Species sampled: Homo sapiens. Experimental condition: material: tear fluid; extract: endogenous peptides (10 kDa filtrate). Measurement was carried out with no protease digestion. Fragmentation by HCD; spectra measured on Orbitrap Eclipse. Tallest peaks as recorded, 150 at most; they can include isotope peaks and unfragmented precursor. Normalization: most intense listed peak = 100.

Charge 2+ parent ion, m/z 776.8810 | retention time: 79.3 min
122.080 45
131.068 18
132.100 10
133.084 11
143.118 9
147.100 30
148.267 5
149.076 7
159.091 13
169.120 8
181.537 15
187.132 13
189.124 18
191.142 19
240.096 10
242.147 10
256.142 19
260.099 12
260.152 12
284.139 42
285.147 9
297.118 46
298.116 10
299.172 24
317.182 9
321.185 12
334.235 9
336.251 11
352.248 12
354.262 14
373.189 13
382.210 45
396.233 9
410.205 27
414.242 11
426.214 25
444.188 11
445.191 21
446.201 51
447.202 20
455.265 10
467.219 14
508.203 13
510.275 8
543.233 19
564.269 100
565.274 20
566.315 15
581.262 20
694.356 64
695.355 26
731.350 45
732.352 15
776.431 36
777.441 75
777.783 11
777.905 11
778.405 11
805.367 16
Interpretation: [-17.0265]-QQGLGNLQPWMQGL [secure, 99%]
Modified residues: cyclisation to pyroglutamate on the N-terminus
Precursor error: -1.9 ppm
From protein: PDZK1-interacting protein 1 (PDZK1IP1, Q13113)
Residues: 21-34
Measured neutral mass: 1551.747 Da
Ion assignments: b7 694.356, b3 297.118, a4 382.210, y6 731.350, b4 410.205, b7 M+1 695.355, y3-H2O 299.172, b6 581.262, internal QPWM 543.233, y2 189.124, b8-NH3 805.367, y6 M+1 732.352, b5 467.219, imm W 159.091, y1 132.100, b2 240.096, y3 317.182